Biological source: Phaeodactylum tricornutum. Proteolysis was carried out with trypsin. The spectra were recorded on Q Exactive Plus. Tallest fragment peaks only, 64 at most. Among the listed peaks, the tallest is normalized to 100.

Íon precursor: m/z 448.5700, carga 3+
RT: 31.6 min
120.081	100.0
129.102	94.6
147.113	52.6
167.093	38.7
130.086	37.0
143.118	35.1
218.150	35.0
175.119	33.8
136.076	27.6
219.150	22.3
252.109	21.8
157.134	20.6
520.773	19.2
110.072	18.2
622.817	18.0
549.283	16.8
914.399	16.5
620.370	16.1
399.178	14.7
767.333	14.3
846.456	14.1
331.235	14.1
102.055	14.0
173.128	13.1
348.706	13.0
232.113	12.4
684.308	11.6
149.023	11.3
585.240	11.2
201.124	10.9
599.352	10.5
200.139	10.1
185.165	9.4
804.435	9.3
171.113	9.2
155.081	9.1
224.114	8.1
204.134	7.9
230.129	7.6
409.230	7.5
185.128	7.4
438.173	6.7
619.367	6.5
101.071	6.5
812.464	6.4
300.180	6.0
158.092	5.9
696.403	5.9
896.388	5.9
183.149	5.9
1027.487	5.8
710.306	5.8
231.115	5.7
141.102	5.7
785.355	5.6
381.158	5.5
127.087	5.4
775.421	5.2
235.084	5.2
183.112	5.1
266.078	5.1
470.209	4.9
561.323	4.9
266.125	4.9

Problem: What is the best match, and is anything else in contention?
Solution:
* VFGH(+57.02)ADVTELAK (probable)

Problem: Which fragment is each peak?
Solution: 102.055 imm(E); 110.072 imm(H); 120.081 imm(F); 129.102 y1-H2O; 130.086 y1-NH3; 147.113 y1; 200.139 y2-H2O; 201.124 y2-NH3; 218.150 y2; 219.150 a2; 331.235 y3; 399.178 int(FGH(+57.02)); 438.173 int(GH(+57.02)AD); 520.773 y9 2+; 549.283 y10 2+; 561.323 y5; 622.817 y11 2+; 684.308 b6; 775.421 y7; 846.456 y8

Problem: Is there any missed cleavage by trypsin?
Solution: The peptide contains none.

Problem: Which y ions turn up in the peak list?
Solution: y1, y2, y3, y5, y7, y8, y9, y10 and y11.